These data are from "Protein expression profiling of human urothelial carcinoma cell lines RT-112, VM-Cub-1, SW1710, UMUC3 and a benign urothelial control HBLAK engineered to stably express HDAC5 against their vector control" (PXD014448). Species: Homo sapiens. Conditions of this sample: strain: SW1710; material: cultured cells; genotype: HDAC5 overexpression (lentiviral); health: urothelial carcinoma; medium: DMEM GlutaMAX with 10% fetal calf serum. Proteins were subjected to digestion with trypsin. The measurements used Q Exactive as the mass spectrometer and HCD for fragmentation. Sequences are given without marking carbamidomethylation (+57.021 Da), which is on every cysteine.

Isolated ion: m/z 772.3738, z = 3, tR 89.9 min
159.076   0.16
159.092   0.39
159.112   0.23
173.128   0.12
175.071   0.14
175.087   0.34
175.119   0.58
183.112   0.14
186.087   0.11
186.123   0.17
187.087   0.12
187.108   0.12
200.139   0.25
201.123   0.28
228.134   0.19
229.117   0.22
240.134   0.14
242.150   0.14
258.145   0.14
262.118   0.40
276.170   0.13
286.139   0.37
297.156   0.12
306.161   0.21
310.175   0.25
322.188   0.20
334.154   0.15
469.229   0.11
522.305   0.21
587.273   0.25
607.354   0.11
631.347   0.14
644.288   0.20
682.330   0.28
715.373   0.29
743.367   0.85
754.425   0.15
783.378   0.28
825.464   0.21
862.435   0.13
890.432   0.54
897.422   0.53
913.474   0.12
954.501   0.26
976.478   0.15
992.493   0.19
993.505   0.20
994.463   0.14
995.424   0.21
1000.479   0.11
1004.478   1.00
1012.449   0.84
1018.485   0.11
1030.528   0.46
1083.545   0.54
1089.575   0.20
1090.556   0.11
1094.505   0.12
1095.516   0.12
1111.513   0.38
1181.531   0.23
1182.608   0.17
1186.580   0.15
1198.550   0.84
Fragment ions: 175.119 -> y1 +R, 322.188 -> y2 +F, 522.305 -> y4 +SL, 682.330 -> y5 +C, 783.378 -> y6 +T, 897.422 -> y7 +N, 1012.449 -> y8 +D, 1111.513 -> y9 +V, 1198.550 -> y10 +S, 187.108 -> b2 +SV, 587.273 -> b5 +RED, 743.367 -> b7 +GV, 890.432 -> b8 +F, 1004.478 -> b9 +N, 995.424 -> y8-NH3, 1094.505 -> y9-NH3, 1181.531 -> y10-NH3, 1186.580 -> b11-H2O, 159.112 -> a2, 715.373 -> a7, 862.435 -> a8, 976.478 -> a9, 173.128 -> IS-CO internal, 183.112 -> IS-H2O internal, 200.139 -> NI-CO internal, 201.123 -> IS internal, 228.134 -> NI internal, 262.118 -> FN internal, 1095.516 -> y9-NH3 13C
Rank 1: SVREDGVFNISVDNTCSLFR - 0.99
Molecular formula: C98H155N29O34S | Theoretical neutral mass: 2314.1012 Da | Precursor mass error: -0.7 ppm | Explained intensity: 59% | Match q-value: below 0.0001 | From protein: GMP synthase [glutamine-hydrolyzing] (GMPS, P49915) | Protein's organism: Homo sapiens | Order taken from the database: S1-V2, R3-D5, G6-V7, S17-L18